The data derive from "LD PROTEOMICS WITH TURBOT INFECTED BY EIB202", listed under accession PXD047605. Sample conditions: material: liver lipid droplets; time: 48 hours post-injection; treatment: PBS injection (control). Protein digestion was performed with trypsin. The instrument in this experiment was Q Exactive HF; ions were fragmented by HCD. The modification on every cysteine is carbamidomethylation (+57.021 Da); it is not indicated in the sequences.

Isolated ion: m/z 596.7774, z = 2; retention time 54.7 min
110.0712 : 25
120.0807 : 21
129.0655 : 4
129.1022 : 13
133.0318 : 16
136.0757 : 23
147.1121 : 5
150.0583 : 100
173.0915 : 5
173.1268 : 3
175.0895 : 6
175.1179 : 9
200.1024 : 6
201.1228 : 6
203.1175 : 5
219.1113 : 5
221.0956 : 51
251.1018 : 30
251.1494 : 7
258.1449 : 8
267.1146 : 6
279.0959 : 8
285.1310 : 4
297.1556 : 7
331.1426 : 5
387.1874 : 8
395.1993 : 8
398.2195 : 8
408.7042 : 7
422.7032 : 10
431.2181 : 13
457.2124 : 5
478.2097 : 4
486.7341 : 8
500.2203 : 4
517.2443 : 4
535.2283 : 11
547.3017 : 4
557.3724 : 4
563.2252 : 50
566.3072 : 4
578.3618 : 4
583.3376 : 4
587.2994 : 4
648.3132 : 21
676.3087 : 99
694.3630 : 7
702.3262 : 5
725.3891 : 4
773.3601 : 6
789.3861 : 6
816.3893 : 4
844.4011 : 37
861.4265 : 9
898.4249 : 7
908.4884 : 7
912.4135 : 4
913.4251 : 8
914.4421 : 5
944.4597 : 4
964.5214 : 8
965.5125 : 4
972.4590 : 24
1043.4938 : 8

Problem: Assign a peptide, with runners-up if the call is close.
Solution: DYFHLPAQAM (99%)

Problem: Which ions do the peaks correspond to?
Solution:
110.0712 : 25 immonium H
120.0807 : 21 immonium F
129.0655 : 4 none
129.1022 : 13 none
133.0318 : 16 none
136.0757 : 23 immonium Y
147.1121 : 5 none
150.0583 : 100 y1
173.0915 : 5 none
173.1268 : 3 none
175.0895 : 6 none
175.1179 : 9 none
200.1024 : 6 AQ internal
201.1228 : 6 none
203.1175 : 5 none
219.1113 : 5 none
221.0956 : 51 y2
251.1018 : 30 a2
251.1494 : 7 HL internal
258.1449 : 8 none
267.1146 : 6 none
279.0959 : 8 b2
285.1310 : 4 none
297.1556 : 7 PAQ internal
331.1426 : 5 y3-18
387.1874 : 8 b6^2+
395.1993 : 8 none
398.2195 : 8 FHL internal
408.7042 : 7 none
422.7032 : 10 b7^2+
431.2181 : 13 none
457.2124 : 5 none
478.2097 : 4 none
486.7341 : 8 b8^2+
500.2203 : 4 y5-17
517.2443 : 4 y5
535.2283 : 11 a4
547.3017 : 4 none
557.3724 : 4 none
563.2252 : 50 b4
566.3072 : 4 none
578.3618 : 4 none
583.3376 : 4 none
587.2994 : 4 none
648.3132 : 21 a5
676.3087 : 99 b5
694.3630 : 7 none
702.3262 : 5 none
725.3891 : 4 none
773.3601 : 6 b6
789.3861 : 6 none
816.3893 : 4 none
844.4011 : 37 b7
861.4265 : 9 none
898.4249 : 7 none
908.4884 : 7 none
912.4135 : 4 none
913.4251 : 8 none
914.4421 : 5 none
944.4597 : 4 a8
964.5214 : 8 none
965.5125 : 4 none
972.4590 : 24 b8
1043.4938 : 8 b9